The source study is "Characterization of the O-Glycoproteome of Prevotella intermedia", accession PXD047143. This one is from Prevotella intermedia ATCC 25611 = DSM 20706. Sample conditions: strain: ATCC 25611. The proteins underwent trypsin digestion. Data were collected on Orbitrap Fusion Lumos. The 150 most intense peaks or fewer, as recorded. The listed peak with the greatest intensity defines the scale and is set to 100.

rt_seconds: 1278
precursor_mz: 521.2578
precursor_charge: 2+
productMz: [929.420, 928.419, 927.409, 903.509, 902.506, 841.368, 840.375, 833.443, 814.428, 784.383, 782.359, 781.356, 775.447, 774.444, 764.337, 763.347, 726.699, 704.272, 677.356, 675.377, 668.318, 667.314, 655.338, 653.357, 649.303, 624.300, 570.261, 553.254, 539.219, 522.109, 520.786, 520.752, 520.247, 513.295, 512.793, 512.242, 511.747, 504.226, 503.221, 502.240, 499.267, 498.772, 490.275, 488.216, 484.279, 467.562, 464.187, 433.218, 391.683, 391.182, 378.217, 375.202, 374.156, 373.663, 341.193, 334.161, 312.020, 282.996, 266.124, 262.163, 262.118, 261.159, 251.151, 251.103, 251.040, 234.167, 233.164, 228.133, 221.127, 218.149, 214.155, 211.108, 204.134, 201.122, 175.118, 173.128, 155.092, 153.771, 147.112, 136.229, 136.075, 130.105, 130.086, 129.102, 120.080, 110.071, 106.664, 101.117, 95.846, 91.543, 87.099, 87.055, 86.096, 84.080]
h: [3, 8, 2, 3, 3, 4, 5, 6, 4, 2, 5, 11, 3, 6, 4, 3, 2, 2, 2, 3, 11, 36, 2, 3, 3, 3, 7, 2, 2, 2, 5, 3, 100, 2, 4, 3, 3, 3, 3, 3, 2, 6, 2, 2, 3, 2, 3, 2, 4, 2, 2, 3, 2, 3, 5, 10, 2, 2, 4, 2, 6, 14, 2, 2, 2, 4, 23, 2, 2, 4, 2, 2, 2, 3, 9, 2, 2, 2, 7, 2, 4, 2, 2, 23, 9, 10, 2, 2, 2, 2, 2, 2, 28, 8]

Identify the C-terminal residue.
K, lysine.

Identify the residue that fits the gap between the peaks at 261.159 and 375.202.
The match is asparagine (N): gap 114.043, residue mass 114.043.

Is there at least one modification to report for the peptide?
No, none to report.

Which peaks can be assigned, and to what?
y(1) 147.112
y(2) 204.134
y(3) 341.193
y(6) 570.261
y(7) 667.314
y(7)^2 334.161
y(8) 781.356
y(8)^2 391.182
y(9) 928.419
b(2) 261.159
b(3) 375.202
y(1)-H2O 129.102
y(1)-NH3 130.086
y(7)-H2O 649.303
y(8)-H2O 763.347
y(8)-NH3 764.337
a(2) 233.164
internal FN 262.118
internal PGGDH 464.187
imm. K-NH3 84.080
imm. L/I 86.096
imm. N 87.055
imm. H 110.071
imm. F 120.080
imm. L/I isotope 87.099
y(1)-H2O isotope 130.105
a(2) isotope 234.167
b(2) isotope 262.163
y(7) isotope 668.318
y(8) isotope 782.359
y(9) isotope 929.420

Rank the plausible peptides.
  IFNPGGDHGK - 99%

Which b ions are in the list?
b2 and b3.

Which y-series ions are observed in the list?
y1, y2, y3, y6, y7, y8 and y9.

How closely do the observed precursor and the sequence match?
The expected m/z is 521.2592, making the error -2.8 ppm.

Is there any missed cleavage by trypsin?
It has none.